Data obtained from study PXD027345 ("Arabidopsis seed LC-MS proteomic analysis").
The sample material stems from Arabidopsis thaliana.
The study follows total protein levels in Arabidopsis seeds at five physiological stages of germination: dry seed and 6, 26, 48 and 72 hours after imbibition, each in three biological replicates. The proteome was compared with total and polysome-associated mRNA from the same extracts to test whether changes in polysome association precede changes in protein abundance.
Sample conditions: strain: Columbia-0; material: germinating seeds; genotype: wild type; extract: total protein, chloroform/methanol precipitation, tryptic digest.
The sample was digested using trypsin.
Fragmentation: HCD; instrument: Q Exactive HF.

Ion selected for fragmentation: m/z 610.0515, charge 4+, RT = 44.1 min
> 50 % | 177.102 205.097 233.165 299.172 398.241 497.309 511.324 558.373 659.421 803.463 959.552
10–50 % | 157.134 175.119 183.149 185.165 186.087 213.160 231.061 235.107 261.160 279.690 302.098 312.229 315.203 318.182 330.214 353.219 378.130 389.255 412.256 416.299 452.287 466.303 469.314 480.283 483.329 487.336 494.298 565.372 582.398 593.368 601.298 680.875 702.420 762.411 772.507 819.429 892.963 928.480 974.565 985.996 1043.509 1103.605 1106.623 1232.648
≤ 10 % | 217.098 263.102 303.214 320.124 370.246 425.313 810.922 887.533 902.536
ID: FGFDDAFNYKEESDLTAALKR [confident, 99%]
Explained intensity: 39% | Backbone bonds with an ion: 19 of 20 | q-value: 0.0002 | Residues whose order the peaks leave open: F1-G2
Fragment ions:
175.119,y1
303.214,y2
416.299,y3
487.336,y4
558.373,y5
279.690,y5 2+
659.421,y6
330.214,y6 2+
772.507,y7
887.533,y8
974.565,y9
1103.605,y10
1232.648,y11
680.875,y12 2+
762.411,y13 2+
819.429,y14 2+
892.963,y15 2+
928.480,y16 2+
985.996,y17 2+
1043.509,y18 2+
205.097,b2
810.922,y14-NH3 2+
177.102,a2
302.098,internal DDA
320.124,internal GFD
378.130,internal FDD
Looks chimeric with: LFGVTTLDVVR, 2+, precursor 610.36. Ions: b2 261.160, b3 318.182, y6 702.420, y7 803.463, y8 902.536, y9 959.552, y10 1106.623